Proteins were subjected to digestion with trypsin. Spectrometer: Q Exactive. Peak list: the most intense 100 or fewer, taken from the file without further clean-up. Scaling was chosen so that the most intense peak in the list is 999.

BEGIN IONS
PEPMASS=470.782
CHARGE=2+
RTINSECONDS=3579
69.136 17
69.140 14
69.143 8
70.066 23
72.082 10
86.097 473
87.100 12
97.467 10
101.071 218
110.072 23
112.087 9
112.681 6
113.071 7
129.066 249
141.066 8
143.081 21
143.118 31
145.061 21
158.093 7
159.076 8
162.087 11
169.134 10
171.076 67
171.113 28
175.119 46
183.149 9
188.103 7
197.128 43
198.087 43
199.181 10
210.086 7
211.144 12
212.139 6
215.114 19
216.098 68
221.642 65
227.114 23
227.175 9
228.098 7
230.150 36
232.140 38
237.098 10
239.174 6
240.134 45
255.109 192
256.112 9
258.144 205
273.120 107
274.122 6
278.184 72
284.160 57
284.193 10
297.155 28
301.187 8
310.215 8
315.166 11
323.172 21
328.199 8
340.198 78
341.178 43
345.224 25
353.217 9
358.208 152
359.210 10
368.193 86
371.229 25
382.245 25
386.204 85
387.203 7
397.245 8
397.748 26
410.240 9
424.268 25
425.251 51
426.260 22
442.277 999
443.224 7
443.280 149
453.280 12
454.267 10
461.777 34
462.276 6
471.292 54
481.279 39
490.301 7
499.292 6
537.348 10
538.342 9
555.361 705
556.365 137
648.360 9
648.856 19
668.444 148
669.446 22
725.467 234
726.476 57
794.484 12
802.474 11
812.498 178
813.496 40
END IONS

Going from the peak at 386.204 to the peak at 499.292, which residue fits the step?
Difference 113.088, in line with leucine or isoleucine (L/I) (residue mass 113.084).

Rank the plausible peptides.
GASGILPLGR
Confidence in the match: 0.99

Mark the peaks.
70.066	immonium P
86.097	immonium L/I
87.100	immonium L/I isotope
101.071	a2
112.087	immonium R-NH3
129.066	b2
141.066	internal-AS-H2O
143.118	internal-GI-CO
145.061	internal-SG
158.093	y1-NH3
159.076	internal-AS
171.113	internal-GI
175.119	y1
183.149	internal-LP-CO
188.103	a3
198.087	b3-H2O
199.181	internal-IL-CO
211.144	internal-LP
215.114	y2-NH3
216.098	b3
227.175	internal-IL
232.140	y2
240.134	internal-SGI-H2O
255.109	b4-H2O
256.112	b4-H2O isotope
258.144	internal-SGI
273.120	b4
274.122	b4 isotope
278.184	y5++
328.199	y3-NH3
345.224	y3
358.208	a5
359.210	a5 isotope
368.193	b5-H2O
371.229	internal-SGIL
386.204	b5
397.748	y8-H2O++
424.268	y4-H2O
425.251	y4-NH3
442.277	y4
443.280	y4 isotope
461.777	prec-H2O++
462.276	prec-H2O++ isotope
471.292	a6
481.279	b6-H2O
499.292	b6
555.361	y5
556.365	y5 isotope
668.444	y6
669.446	y6 isotope
725.467	y7
726.476	y7 isotope
794.484	y8-H2O
812.498	y8
813.496	y8 isotope